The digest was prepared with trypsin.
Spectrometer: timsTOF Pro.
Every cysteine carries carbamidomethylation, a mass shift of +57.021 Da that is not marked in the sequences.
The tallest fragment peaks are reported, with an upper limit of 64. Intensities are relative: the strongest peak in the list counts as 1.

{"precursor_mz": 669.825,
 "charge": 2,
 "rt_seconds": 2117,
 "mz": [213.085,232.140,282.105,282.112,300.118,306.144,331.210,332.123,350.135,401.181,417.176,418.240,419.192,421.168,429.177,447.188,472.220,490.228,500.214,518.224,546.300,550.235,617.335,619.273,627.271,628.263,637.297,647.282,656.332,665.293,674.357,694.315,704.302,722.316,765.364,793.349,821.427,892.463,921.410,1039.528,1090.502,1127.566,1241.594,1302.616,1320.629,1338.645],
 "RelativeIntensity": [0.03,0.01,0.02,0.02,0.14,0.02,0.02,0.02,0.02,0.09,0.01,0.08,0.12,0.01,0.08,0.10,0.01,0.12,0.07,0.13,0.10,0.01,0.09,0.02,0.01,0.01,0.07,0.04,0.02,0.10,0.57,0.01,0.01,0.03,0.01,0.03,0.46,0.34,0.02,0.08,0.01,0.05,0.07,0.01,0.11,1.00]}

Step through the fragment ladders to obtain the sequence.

The precursor appears at m/z 669.825 with charge 2+; its neutral mass is 1337.635 Da.

y ladder, read from the C-terminal end, beginning with water plus a proton (19.018):
y2 232.140: +213.122 = maybe G + R, or N + V; order not shown
y3 331.210: +99.070 = V
y4 418.240: +87.030 = S
y5 546.300: +128.060 = Q
y6 617.335: +71.035 = A
y7 674.357: +57.022 = G
y8 821.427: +147.070 = F
y9 892.463: +71.036 = A
y10 1039.528: +147.065 = F
y12 1241.594: +202.066 = maybe A + M, or D + S; order not shown
Last y -> MH+ (whole peptide): 97.05 = P

b series (read from the N-terminus; start 1.007, a proton):
b2 213.085: +212.078 = maybe D + P; order not shown
b3 300.118: +87.033 = S
b4 447.188: +147.070 = F
b5 518.224: +71.036 = A
b6 665.293: +147.069 = F
b7 722.316: +57.023 = G
b8 793.349: +71.033 = A
b9 921.410: +128.061 = Q

b 213.085 plus y 1241.594 differs from the neutral mass plus two protons by 115.03 = D

These steps get as far as PDSFAFGAQSV[213.122 Da], leaving the gaps open.

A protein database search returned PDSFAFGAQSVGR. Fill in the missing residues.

GR accounts for the 213.122 gap (calc. 213.123).
Its calculated mass is 1337.636 Da, and the precursor gives 1337.635.

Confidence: 0.99
Ion assignments: 213.085 [b2], 232.140 [y2], 282.105 [b3-H2O], 300.118 [b3], 306.144 [int SFA], 331.210 [y3], 332.123 [int DSF-H2O], 350.135 [int DSF], 418.240 [y4], 419.192 [a4], 421.168 [int DSFA], 429.177 [b4-H2O], 447.188 [b4], 490.228 [a5], 500.214 [b5-H2O], 518.224 [b5], 546.300 [y5], 617.335 [y6], 637.297 [a6], 647.282 [b6-H2O], 665.293 [b6], 674.357 [y7], 694.315 [a7], 704.302 [b7-H2O], 722.316 [b7], 793.349 [b8], 821.427 [y8], 892.463 [y9], 921.410 [b9], 1039.528 [y10], 1241.594 [y12], 1338.645 [parent]